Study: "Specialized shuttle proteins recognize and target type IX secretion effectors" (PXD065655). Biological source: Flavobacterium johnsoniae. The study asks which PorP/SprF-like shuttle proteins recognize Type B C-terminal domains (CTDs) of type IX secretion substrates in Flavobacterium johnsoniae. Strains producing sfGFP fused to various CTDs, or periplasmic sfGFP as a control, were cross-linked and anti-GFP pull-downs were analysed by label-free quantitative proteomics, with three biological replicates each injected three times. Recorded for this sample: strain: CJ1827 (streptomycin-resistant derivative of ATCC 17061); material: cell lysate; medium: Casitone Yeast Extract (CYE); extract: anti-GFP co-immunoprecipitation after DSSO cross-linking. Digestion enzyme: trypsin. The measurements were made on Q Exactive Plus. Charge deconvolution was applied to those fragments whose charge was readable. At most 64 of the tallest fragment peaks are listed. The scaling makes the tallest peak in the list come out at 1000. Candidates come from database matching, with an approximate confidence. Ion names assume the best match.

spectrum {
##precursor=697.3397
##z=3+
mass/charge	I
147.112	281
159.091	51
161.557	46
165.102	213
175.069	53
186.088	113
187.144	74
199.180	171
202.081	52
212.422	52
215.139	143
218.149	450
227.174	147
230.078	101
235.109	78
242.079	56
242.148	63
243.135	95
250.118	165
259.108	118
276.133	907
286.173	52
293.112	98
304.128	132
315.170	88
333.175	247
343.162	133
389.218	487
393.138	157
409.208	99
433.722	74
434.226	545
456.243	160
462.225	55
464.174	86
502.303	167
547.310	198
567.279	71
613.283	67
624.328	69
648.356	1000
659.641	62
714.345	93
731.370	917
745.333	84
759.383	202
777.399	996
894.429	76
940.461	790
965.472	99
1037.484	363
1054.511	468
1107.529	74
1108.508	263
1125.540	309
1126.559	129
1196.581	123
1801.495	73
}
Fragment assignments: 147.11: y1 | 186.09: internal AN | 187.14: internal TL-CO | 199.18: internal LI-CO | 202.08: internal ND-CO | 215.14: internal TL | 218.15: y2 | 227.17: internal LI | 230.08: internal ND | 235.11: internal YA | 242.15: internal QL | 259.11: b2-NH3 | 276.13: b2 | 293.11: internal YE | 315.17: y3-H2O | 333.18: y3 | 343.16: internal IND | 389.22: b3 | 393.14: internal NDY | 434.23: y4 | 456.24: internal LIND | 462.23: y8-NH3²⁺ | 464.17: internal NDYA | 502.30: b4 | 547.31: y5 | 648.36: y6 | 714.35: b6-NH3 | 731.37: b6 | 759.38: y7-H2O | 777.40: y7 | 894.43: b7 | 940.46: y8 | 965.47: b8 | 1037.48: y9-NH3 | 1054.51: y9 | 1107.53: y10-H2O | 1108.51: y10-NH3 | 1125.54: y10 | 1196.58: y11
Candidates, best first:
* FQLINDYAANYETLTDAK: confident
Elemental formula: C94H140N22O32; Calculated mass: 2089.0004 Da; Mass error: -1.5 ppm; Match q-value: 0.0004; Observed mass: 2088.997 Da; Residues the ladder does not order: F1-Q2, N5-D6